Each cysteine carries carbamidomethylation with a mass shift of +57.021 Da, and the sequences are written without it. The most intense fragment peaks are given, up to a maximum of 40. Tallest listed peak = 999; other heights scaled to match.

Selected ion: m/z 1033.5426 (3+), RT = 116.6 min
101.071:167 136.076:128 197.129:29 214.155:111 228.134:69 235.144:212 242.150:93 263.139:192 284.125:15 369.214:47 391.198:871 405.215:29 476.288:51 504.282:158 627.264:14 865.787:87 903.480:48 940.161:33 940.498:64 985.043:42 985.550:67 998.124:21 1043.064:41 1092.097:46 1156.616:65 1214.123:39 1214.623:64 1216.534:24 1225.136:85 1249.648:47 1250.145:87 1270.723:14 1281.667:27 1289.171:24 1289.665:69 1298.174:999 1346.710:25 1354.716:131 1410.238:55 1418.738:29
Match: YVQLPADEVDTQLLQDAARKEALQQKQ
Match confidence: highly likely
Modified residues: none | Explained intensity: 88% | Taxon: Homo sapiens | Order not fixed by the main ion series: Y1-V2, V9-D10, T11-D16, A17-Q27
Peak labels: 1270.723 [y11] | 985.043 [y17^2+] | 1092.097 [y19^2+] | 1156.616 [y20^2+] | 1214.123 [y21^2+] | 1249.648 [y22^2+] | 1298.174 [y23^2+] | 1354.716 [y24^2+] | 903.480 [y24^3+] | 1418.738 [y25^2+] | 263.139 [b2] | 391.198 [b3] | 504.282 [b4] | 1289.171 [y23-H2O^2+] | 1289.665 [y23-NH3^2+] | 1410.238 [y25-NH3^2+] | 235.144 [a2] | 476.288 [a4] | 214.155 [QL-CO internal] | 228.134 [VQ internal] | 242.150 [QL internal] | 284.125 [PAD internal] | 627.264 [PADEVD internal] | 101.071 [imm Q] | 136.076 [imm Y] | 985.550 [y17^2+ isotope] | 1214.623 [y21^2+ isotope] | 1250.145 [y22^2+ isotope]

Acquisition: The sample was prepared from Homo sapiens. Sample details: strain: K562; material: cytoplasmic fraction; extract: total protein; method: nanoLC-MS/MS Q Exactive Plus, data-dependent. Dissociation method: HCD.